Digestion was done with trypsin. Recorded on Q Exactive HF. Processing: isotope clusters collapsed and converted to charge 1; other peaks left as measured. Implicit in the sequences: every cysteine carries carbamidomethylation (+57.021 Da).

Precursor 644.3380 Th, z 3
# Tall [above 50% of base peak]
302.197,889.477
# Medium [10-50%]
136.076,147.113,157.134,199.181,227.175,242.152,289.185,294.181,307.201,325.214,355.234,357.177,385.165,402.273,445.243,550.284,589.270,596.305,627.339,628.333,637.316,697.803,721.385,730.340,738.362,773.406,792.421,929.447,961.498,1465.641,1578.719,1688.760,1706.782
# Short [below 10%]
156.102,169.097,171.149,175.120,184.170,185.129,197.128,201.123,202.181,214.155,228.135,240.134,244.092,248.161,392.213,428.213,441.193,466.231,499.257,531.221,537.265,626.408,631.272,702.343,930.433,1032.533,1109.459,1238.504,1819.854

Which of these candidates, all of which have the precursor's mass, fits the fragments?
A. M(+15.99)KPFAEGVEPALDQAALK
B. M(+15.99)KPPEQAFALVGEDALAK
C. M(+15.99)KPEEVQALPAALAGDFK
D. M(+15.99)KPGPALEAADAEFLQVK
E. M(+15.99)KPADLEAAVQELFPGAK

C, M(+15.99)KPEEVQALPAALAGDFK.

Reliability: 99%
Peak annotations: {"y1 +K": 147.113, "y2 +F": 294.181, "y4 +GD": 466.231, "y5 +A": 537.265, "y7 +AL": 721.385, "y8 +A": 792.421, "y9 +P": 889.477, "y9²⁺": 445.243, "b5": 631.272, "b6 +V": 730.340, "b8 +QA": 929.447, "internal PAA": 240.134, "internal LAG": 242.152, "internal AGD": 244.092, "internal EVQ": 357.177, "internal EVQA": 428.213}